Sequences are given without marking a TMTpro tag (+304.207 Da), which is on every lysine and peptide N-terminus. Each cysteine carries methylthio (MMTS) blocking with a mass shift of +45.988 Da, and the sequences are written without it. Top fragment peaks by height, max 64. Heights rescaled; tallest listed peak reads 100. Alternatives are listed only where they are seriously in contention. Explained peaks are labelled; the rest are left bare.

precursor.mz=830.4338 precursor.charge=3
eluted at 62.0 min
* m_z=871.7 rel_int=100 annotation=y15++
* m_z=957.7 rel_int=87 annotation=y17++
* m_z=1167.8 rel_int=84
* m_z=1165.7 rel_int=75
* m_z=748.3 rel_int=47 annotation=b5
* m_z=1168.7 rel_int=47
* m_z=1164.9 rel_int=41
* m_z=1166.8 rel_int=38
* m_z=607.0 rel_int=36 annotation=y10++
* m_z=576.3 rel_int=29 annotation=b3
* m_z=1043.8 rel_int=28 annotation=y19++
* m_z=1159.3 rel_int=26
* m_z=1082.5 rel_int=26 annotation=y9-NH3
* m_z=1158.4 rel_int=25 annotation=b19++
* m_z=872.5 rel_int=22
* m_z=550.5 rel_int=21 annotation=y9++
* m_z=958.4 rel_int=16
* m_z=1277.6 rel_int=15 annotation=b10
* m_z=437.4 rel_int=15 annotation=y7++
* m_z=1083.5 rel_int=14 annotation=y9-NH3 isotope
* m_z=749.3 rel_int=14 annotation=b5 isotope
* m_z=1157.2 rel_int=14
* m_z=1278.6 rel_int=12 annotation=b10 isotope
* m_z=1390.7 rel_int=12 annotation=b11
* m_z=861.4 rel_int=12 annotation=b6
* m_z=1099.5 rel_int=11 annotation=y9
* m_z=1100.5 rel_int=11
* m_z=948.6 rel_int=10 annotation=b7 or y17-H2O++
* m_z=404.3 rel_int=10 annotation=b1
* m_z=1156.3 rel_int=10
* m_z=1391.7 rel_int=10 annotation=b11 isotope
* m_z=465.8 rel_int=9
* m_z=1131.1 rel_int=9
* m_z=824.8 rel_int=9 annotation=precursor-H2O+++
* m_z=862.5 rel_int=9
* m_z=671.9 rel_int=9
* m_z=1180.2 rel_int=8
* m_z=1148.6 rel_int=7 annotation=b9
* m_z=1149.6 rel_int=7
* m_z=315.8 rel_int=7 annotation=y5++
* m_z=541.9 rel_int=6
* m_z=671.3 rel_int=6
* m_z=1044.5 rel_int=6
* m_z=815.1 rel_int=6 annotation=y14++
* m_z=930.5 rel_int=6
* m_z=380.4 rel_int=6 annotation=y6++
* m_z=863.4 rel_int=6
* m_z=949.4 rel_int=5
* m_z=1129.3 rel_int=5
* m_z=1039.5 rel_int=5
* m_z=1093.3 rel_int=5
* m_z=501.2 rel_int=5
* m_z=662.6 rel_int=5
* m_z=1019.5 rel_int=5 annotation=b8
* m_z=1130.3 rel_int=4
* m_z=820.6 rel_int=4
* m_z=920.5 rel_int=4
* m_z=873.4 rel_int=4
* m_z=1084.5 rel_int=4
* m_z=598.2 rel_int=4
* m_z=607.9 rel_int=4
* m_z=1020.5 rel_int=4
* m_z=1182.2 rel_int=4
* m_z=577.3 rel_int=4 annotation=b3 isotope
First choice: VGDGDLSAEEIPENEVSLRR (prob. 99%)
Elemental formula: C98[13C]7H174N28[15N]2O39; Calculated mass: 2488.2730 Da; Matched intensity: 52%; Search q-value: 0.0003; Organism: Homo sapiens; Precursor neutral mass: 2488.280 Da; Order not shown by the fragments: G2-D3, G4-D5, S7-A8, P12-E13, V16-R19

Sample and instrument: Sample organism: Homo sapiens. The enzyme used for digestion was trypsin. Mass spectrometer Orbitrap Fusion Lumos, fragmentation CID. Expect fragment mass errors of up to 0.5 m/z.